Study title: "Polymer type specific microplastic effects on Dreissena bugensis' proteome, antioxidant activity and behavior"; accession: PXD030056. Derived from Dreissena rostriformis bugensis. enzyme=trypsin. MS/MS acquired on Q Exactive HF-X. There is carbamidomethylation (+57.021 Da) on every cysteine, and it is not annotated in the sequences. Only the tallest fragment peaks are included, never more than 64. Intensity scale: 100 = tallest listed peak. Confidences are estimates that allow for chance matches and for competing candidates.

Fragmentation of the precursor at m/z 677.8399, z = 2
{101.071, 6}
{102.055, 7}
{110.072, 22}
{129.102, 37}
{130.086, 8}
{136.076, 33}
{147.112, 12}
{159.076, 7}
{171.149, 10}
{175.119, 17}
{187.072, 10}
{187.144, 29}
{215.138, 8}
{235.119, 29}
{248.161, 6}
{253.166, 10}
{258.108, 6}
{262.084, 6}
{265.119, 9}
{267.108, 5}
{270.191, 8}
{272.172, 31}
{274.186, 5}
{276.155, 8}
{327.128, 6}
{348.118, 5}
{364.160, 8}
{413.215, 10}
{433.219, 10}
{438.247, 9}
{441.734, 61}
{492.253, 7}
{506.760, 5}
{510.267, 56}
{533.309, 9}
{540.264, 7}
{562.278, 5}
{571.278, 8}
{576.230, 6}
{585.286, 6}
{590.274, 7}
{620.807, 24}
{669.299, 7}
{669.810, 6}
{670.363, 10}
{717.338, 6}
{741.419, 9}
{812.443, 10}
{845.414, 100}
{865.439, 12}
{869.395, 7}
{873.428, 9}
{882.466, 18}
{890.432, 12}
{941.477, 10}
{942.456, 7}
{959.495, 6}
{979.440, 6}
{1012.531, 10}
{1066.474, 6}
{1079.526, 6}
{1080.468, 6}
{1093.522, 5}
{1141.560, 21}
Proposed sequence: LRPSEFDPHEK [near certain, 99%]
Mods: none; Calculated monoisotopic mass: 1353.6677 Da; Mass error: -1.8 ppm; Intensity explained: 37%; Backbone bonds with an ion: 5 of 10; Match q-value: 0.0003; Residues the ladder does not order: L1-R2, P3-D7
Explained peaks:
845.41 b7
510.27 y4
129.10 y1-H2O
110.07 imm. H
147.11 y1
413.22 y3
253.17 b2-NH3
364.16 internal PHE
130.09 y1-NH3
276.16 y2
270.19 b2
492.25 y4-H2O
942.46 b8
102.06 imm. E
540.26 b9^2
1079.53 b9
576.23 internal PSEFD